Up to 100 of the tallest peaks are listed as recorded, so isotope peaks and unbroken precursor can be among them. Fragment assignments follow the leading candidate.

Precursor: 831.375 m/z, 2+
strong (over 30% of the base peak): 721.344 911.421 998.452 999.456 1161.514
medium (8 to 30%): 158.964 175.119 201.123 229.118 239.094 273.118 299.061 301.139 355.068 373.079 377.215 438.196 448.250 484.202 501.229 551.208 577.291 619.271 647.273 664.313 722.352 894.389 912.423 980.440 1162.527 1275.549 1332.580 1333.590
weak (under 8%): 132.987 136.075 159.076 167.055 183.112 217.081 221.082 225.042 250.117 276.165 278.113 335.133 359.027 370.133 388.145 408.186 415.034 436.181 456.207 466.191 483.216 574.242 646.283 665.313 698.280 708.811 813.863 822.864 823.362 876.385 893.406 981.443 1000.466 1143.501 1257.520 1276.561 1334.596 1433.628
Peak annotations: 998.45 y9, 721.34 y7, 911.42 y8, 999.46 y9 iso1, 1161.51 y10, 229.12 b2, 1162.53 y10 iso1, 1332.58 y12, 722.35 y7 iso1, 980.44 y9-H2O, 448.25 y4, 1275.55 y11, 377.22 y3, 912.42 y8 iso1, 273.12 int(TGN), 894.39 y8-NH3, 1333.59 y12 iso1, 484.20 b5-NH3, 201.12 a2, 175.12 y1, 501.23 b5, 647.27 b6-NH3, 577.29 y5, 981.44 y9-H2O iso1, 388.15 int(DTGN), 436.18 int(TGNY), 276.17 y2, 893.41 y8-H2O, 1000.47 y9 iso2, 217.08 int(DT), 335.13 int(GNY), 159.08 int(TG), 708.81 y13-NH3++, 136.08 imm Y, 250.12 int(NY-CO), 822.86 prec-NH3++, 278.11 int(NY), 1433.63 y13, 823.36 prec-NH3++ iso1, 1334.60 y12 iso2, 1143.50 y10-H2O, 483.22 b5-H2O, 1276.56 y11 iso1, 646.28 b6-H2O
Interpretation: LDTGNYSW[Trp->Kynurenin]GSEATTR
Certainty: probable
Modifications: oxidation to kynurenine on W8; Calculated monoisotopic mass: 1660.7329 Da; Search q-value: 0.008; From protein: Small ribosomal subunit protein eS8z (RPS8A, Q93VG5); Position in protein: 61-75; Species: Arabidopsis thaliana; Observed mass: 1660.735 Da; Stretches of unproven order: L1-D2, G9-S10

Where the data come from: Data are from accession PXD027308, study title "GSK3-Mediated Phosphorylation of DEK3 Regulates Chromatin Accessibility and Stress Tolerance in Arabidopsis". Species of origin: Arabidopsis thaliana. Recorded for this sample: material: seedling nuclei; time: 10 days old; genotype: DEK3 T313D-GFP (phospho-mimic); treatment: GFP immunoprecipitation; extract: anti-GFP pull-down of cross-linked nuclear extract. The peptides come from proteins digested with trypsin. The measurements used Q Exactive as the mass spectrometer and HCD for fragmentation.